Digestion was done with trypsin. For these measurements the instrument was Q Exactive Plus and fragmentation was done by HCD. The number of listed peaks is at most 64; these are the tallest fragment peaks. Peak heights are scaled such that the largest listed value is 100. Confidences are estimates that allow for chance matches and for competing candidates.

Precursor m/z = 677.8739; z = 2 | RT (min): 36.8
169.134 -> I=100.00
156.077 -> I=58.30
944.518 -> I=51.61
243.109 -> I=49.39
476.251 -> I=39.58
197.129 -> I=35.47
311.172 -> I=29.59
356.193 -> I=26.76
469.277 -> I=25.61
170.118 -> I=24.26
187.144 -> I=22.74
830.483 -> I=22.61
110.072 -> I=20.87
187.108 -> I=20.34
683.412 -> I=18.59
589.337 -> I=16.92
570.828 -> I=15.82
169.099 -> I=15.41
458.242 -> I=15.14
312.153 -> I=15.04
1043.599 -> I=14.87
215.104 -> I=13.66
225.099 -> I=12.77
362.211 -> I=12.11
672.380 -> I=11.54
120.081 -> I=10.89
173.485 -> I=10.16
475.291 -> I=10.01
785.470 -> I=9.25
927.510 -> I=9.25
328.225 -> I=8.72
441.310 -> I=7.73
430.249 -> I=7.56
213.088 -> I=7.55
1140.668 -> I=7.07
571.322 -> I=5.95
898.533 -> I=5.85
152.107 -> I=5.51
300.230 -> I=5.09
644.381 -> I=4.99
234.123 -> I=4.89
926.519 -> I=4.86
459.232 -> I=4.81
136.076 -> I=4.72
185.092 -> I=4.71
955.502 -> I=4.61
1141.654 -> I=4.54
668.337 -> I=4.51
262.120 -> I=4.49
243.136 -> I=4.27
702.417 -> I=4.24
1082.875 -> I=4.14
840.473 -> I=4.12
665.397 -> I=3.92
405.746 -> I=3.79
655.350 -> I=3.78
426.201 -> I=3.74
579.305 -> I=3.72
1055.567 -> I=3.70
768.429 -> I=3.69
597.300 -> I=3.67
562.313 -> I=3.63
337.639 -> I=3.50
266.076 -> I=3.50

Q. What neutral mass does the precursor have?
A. 1353.733 Da, i.e. (m/z − 1.00728) × 2.

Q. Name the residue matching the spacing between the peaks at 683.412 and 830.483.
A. Difference 147.071, in line with phenylalanine (F) (residue mass 147.068).

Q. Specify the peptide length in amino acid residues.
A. 11 residues.

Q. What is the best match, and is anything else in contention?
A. VDPVNFK(hib)LLSH (90%)

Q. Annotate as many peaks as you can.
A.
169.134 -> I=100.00 int PV-CO
156.077 -> I=58.30 y1+
944.518 -> I=51.61 y7+
243.109 -> I=49.39 y2+
476.251 -> I=39.58 int NFK(hib)
197.129 -> I=35.47 int PV
311.172 -> I=29.59 int PVN
356.193 -> I=26.76 y3+
469.277 -> I=25.61 y4+
170.118 -> I=24.26 ?
187.144 -> I=22.74 ?
830.483 -> I=22.61 y6+
110.072 -> I=20.87 imm H
187.108 -> I=20.34 a2+
683.412 -> I=18.59 y5+
589.337 -> I=16.92 int NFK(hib)L
570.828 -> I=15.82 y9++
169.099 -> I=15.41 ?
458.242 -> I=15.14 int PVNF
312.153 -> I=15.04 b3+
1043.599 -> I=14.87 y8+
215.104 -> I=13.66 b2+
225.099 -> I=12.77 y2-H2O+
362.211 -> I=12.11 int FK(hib)
672.380 -> I=11.54 ?
120.081 -> I=10.89 imm F
173.485 -> I=10.16 ?
475.291 -> I=10.01 int FK(hib)L
785.470 -> I=9.25 ?
927.510 -> I=9.25 ?
328.225 -> I=8.72 int K(hib)L
441.310 -> I=7.73 int K(hib)LL
430.249 -> I=7.56 ?
213.088 -> I=7.55 int DP
1140.668 -> I=7.07 ?
571.322 -> I=5.95 ?
898.533 -> I=5.85 ?
152.107 -> I=5.51 ?
300.230 -> I=5.09 int K(hib)L-CO
644.381 -> I=4.99 ?
234.123 -> I=4.89 int NF-CO
926.519 -> I=4.86 y7-H2O+
459.232 -> I=4.81 ?
136.076 -> I=4.72 ?
185.092 -> I=4.71 int DP-CO
955.502 -> I=4.61 ?
1141.654 -> I=4.54 ?
668.337 -> I=4.51 ?
262.120 -> I=4.49 int NF
243.136 -> I=4.27 ?
702.417 -> I=4.24 ?
1082.875 -> I=4.14 ?
840.473 -> I=4.12 ?
665.397 -> I=3.92 y5-H2O+
405.746 -> I=3.79 ?
655.350 -> I=3.78 ?
426.201 -> I=3.74 int DPVN
579.305 -> I=3.72 ?
1055.567 -> I=3.70 ?
768.429 -> I=3.69 ?
597.300 -> I=3.67 ?
562.313 -> I=3.63 y9-NH3++
337.639 -> I=3.50 ?
266.076 -> I=3.50 ?

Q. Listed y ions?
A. y1, y2, y3, y4, y5, y6, y7, y8 and y9.